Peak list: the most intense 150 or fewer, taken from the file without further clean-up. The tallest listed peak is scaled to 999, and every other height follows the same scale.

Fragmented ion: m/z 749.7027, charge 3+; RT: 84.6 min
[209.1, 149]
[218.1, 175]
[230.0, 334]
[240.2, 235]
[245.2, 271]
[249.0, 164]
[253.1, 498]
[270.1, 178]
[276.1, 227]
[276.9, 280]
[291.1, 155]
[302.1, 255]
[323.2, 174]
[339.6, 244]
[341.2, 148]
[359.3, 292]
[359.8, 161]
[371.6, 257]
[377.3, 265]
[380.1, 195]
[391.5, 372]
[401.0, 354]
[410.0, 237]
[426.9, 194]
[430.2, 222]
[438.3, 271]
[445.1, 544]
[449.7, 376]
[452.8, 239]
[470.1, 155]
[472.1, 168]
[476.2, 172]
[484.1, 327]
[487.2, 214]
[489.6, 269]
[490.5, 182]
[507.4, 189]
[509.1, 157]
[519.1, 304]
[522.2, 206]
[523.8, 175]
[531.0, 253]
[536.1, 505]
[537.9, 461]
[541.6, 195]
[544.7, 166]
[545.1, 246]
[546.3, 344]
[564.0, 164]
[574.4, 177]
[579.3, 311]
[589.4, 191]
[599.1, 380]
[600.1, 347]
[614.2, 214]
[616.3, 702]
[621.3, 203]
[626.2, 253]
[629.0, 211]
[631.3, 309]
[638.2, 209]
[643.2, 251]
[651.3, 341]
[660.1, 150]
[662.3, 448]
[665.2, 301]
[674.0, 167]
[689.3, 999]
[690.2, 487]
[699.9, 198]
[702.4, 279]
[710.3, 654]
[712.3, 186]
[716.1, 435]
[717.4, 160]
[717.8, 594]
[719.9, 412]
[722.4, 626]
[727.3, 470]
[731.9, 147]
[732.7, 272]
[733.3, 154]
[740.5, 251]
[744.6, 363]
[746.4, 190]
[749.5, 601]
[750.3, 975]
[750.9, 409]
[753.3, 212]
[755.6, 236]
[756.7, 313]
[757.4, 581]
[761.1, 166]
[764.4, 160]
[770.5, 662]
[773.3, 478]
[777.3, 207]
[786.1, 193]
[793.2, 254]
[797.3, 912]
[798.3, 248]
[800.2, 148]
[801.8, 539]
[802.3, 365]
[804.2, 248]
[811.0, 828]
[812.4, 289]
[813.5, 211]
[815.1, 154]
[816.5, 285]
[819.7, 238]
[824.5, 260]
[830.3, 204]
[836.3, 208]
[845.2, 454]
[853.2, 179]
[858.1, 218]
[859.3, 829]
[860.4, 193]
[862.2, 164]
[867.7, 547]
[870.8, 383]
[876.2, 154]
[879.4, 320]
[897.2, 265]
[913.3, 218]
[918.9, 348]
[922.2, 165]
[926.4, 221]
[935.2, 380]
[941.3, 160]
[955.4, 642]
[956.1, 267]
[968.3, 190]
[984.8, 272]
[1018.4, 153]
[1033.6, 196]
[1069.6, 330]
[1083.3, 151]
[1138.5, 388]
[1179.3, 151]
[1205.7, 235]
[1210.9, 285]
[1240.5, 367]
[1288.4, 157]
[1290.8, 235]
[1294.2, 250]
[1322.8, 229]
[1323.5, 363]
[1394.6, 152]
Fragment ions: 245.2 (y2), 302.1 (y3), 341.2 (b3), 401.0 (y4), 616.3 (b5), 712.3 (b6-H2O), 811.0 (b14(2+)), 812.4 (y8), 859.3 (b7), 860.4 (b7 isotope), 867.7 (b15(2+)), 926.4 (y9)
Peptide candidates:
1. ENPM(ox)QNEPTTYNNALLVGLL | 0.40
2. TELTKALAANYFGSEESM(ox)LR | 0.05
Observed mass: 2246.086 Da

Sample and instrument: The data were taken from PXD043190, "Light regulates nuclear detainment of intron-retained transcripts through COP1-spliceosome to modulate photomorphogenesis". The biological source of the sample is Arabidopsis thaliana. Sample details: genotype: DCS5 overexpression (YFP tag); treatment: immunoprecipitation bait DCS5 (YFP tag). Protease: trypsin. Mass spectrometer: Orbitrap Fusion. Fragmentation method: HCD. Low-resolution MS/MS; allow 0.5 m/z on fragment masses.